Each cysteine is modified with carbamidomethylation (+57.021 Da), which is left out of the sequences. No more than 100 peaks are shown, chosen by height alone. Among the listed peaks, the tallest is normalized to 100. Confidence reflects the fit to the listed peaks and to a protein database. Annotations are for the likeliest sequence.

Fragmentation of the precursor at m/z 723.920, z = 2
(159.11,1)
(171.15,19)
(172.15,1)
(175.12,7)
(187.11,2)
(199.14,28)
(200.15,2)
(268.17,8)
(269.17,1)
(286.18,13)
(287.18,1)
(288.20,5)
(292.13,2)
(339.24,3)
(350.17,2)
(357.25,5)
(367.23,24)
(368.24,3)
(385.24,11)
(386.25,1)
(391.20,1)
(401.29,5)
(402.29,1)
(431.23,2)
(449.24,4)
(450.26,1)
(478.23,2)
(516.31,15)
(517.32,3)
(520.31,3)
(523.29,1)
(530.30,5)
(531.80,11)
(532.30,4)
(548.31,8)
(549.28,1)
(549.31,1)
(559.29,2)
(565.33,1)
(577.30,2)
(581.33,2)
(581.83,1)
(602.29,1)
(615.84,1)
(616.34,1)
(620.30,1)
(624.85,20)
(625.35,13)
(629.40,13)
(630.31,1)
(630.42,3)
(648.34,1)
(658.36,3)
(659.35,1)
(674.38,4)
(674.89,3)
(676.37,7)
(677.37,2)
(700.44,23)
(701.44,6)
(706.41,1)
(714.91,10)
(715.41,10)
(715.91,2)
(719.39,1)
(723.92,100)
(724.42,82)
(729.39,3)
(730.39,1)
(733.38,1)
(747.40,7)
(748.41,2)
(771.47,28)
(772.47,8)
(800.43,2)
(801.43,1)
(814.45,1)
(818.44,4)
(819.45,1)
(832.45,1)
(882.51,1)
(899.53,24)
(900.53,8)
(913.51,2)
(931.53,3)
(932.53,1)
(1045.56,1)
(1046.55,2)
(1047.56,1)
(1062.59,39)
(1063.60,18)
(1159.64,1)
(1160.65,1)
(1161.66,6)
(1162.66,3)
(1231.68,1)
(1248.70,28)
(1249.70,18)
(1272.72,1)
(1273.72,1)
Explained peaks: {"175.12": "y_1", "288.20": "y_2", "401.29": "y_3", "516.31": "y_4", "629.40": "y_5", "700.44": "y_6", "771.47": "y_7", "899.53": "y_8", "1062.59": "y_9", "531.80": "y_9++", "1161.66": "y_10", "581.33": "y_10++", "1248.70": "y_11", "624.85": "y_11++", "674.38": "y_12++", "199.14": "b_2", "286.18": "b_3", "385.24": "b_4", "548.31": "b_5", "676.37": "b_6", "747.40": "b_7", "818.44": "b_8", "931.53": "b_9", "1046.55": "b_10", "1159.64": "b_11", "1272.72": "b_12", "882.51": "y_8-NH3", "523.29": "y_9-NH3++", "1231.68": "y_11-NH3", "615.84": "y_11-H2O++", "268.17": "b_3-H2O", "367.23": "b_4-H2O", "530.30": "b_5-H2O", "658.36": "b_6-H2O", "729.39": "b_7-H2O", "800.43": "b_8-H2O", "913.51": "b_9-H2O", "171.15": "a_2", "357.25": "a_4", "520.31": "a_5", "714.91": "prec-H2O++", "723.92": "prec++", "159.11": "int. VS-CO", "187.11": "int. VS", "292.13": "int. YQ", "350.17": "int. SVY", "391.20": "int. VYQ", "449.24": "int. VSVY", "478.23": "int. SVYQ", "172.15": "a_2 isotope", "200.15": "b_2 isotope", "269.17": "b_3-H2O isotope", "287.18": "b_3 isotope", "368.24": "b_4-H2O isotope", "386.25": "b_4 isotope", "402.29": "y_3 isotope", "517.32": "y_4 isotope", "532.30": "y_9++ isotope", "549.31": "b_5 isotope", "581.83": "y_10++ isotope", "625.35": "y_11++ isotope", "674.89": "y_12++ isotope", "677.37": "b_6 isotope", "701.44": "y_6 isotope", "715.41": "prec-H2O++ isotope", "724.42": "prec++ isotope", "730.39": "b_7-H2O isotope", "748.41": "b_7 isotope", "772.47": "y_7 isotope", "801.43": "b_8-H2O isotope", "819.45": "b_8 isotope", "900.53": "y_8 isotope", "932.53": "b_9 isotope", "1047.56": "b_10 isotope", "1063.60": "y_9 isotope", "1160.65": "b_11 isotope", "1162.66": "y_10 isotope", "1249.70": "y_11 isotope", "1273.72": "b_12 isotope"}
ID: VVSVYQAALDLLR
How sure: 0.99
Modified residues: none

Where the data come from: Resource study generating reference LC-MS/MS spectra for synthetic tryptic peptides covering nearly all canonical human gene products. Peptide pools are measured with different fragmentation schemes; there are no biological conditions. The sample: run type: standard. Method used for fragmentation: HCD. The sample consists of synthetic peptides.